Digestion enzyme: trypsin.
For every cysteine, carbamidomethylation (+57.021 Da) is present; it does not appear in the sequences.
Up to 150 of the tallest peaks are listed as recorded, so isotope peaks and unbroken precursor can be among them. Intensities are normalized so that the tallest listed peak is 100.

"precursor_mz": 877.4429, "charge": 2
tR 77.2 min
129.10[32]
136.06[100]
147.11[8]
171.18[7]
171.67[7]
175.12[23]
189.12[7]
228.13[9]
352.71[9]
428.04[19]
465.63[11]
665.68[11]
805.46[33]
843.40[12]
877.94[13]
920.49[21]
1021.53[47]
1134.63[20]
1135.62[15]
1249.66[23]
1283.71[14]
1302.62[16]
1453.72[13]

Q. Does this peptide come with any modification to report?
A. No modifications to list.

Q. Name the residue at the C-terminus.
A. R (arginine).

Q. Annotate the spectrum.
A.
175.12 y1 +R
805.46 y6
920.49 y7 +D
1021.53 y8 +T
1134.63 y9 +L
1249.66 y10 +D
1453.72 y12 +GF

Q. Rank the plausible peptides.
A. KGDGFDLTDFLEQLR
Chance of being right: 0.99
Lower-ranked matches: none

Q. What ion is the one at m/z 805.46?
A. m/z 805.46 is due to y6, that is, the last 6 residues (FLEQLR), charge 1+.

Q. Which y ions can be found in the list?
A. y1, y6, y7, y8, y9, y10 and y12.

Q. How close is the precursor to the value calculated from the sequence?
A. We calculate m/z 877.4414, so the error is +1.7 ppm.